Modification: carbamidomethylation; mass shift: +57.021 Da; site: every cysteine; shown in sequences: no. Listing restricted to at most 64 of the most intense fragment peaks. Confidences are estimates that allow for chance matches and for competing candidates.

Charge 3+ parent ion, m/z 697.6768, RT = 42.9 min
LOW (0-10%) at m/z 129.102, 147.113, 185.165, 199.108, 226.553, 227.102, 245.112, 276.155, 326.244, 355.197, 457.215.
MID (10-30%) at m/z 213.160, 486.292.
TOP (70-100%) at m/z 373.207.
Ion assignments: nothing assigned
ID: unidentified
Neutral mass: 2090.009 Da

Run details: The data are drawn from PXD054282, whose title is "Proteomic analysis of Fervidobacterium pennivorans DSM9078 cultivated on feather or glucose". This one is from Fervidobacterium pennivorans DSM 9078. Experimental condition: strain: DSM 9078; genome: CP003260. The peptides come from proteins digested with trypsin. The spectra were recorded on Orbitrap Exploris 480.